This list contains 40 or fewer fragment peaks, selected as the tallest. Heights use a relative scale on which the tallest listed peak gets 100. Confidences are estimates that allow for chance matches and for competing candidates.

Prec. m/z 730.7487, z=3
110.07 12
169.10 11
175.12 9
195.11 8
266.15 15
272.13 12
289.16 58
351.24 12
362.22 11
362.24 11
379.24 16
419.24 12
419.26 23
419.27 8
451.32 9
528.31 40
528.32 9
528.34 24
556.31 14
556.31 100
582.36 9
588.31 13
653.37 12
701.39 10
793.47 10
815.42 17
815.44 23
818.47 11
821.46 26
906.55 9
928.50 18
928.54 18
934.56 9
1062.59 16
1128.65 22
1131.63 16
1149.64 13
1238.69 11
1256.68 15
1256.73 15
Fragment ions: 175.12 y1; 289.16 y2; 588.31 y5; 701.39 y6; 815.44 y7; 928.54 y8; 1128.65 y10; 1256.68 y11; 362.24 b1; 419.26 b2; 556.31 b3; 653.37 b4; 821.46 b6; 934.56 b7; 1062.59 b8; 1149.64 b9; 272.13 y2-NH3; 556.31 y10-NH3²⁺; 1238.69 y11-H2O; 1131.63 b9-H2O; 793.47 b13-NH3²⁺; 528.32 a3; 906.55 a7; 169.10 internal PA; 195.11 internal PP; 266.15 internal PPA; 379.24 internal PPAI; 110.07 immonium H
Best match: (+304.21)-GGHPPAIQSLINLLADNR [0.99]
Elemental formula: C89[13C]7H160N29[15N]O28 | Theoretical neutral mass: 2189.2224 Da | Precursor mass error: +0.9 ppm | From protein: Nuclear receptor coactivator 5 (NCOA5, A0ABI7XYF0) | Taxon: Felis catus | Neutral mass: 2189.224 Da

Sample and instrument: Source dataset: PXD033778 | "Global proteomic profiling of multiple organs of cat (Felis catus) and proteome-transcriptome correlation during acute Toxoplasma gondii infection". The biological material was derived from Felis catus. The peptides result from digestion with trypsin. For these measurements the instrument was TripleTOF 5600.